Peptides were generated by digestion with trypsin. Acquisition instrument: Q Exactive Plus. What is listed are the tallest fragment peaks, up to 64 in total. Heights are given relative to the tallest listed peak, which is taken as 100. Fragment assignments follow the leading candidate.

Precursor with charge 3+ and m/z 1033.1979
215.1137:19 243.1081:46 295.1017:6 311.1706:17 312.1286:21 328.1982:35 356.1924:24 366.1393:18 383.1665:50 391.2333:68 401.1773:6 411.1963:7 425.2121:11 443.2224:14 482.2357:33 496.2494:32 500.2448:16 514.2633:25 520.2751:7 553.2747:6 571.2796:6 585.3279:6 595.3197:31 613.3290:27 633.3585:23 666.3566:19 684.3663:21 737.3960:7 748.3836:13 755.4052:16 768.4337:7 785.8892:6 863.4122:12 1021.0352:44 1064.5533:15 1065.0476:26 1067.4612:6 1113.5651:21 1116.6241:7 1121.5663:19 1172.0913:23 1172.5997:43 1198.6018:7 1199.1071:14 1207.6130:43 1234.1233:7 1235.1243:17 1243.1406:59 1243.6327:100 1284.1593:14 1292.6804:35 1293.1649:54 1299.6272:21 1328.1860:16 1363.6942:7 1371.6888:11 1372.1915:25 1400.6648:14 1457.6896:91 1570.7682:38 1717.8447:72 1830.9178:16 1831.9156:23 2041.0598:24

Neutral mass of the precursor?
Take the m/z, subtract 1.00728, multiply what remains by 3, and you get 3096.572 Da.

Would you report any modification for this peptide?
No, none to report.

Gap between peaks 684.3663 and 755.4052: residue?
The gap equals 71.0389 and corresponds to alanine (A), which has a residue mass of 71.0371.

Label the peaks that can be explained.
m/z 1243.6327: y23++ M+1
m/z 1457.6896: y13
m/z 1717.8447: y15
m/z 391.2333: y3
m/z 1243.1406: y23++
m/z 243.1081: b4
m/z 1021.0352: y18++
m/z 1207.6130: y22++
m/z 1172.5997: y21++ M+1
m/z 1570.7682: y14
m/z 1292.6804: y24++
m/z 328.1982: a5
m/z 496.2494: b7-H2O
m/z 595.3197: b8-H2O
m/z 613.3290: b8
m/z 1065.0476: y19++ M+1
m/z 514.2633: b7
m/z 1372.1915: y26++ M+1
m/z 356.1924: b5
m/z 2041.0598: y18
m/z 633.3585: y5
m/z 1172.0913: y21++
m/z 1831.9156: y16 M+1
m/z 684.3663: b9
m/z 1113.5651: y9
m/z 1299.6272: y11
m/z 215.1137: a4
m/z 666.3566: b9-H2O
m/z 1121.5663: y20++
m/z 1328.1860: y25++
m/z 755.4052: b10
m/z 1830.9178: y16
m/z 1064.5533: y19++
m/z 1400.6648: y12
m/z 443.2224: b6
m/z 1199.1071: y22-NH3++
m/z 1284.1593: y24-NH3++
m/z 748.3836: y6
m/z 863.4122: y7
m/z 1371.6888: y26++
m/z 425.2121: b6-H2O
m/z 1234.1233: y23-H2O++
m/z 737.3960: b10-H2O
m/z 1198.6018: y22-H2O++
m/z 520.2751: y4
m/z 785.8892: y14++

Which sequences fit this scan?
GGGALSAVAATNSPIIFIGTGEHIDDLEPFK
Certainty: 0.99
Could also be: nothing close

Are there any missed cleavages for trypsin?
None.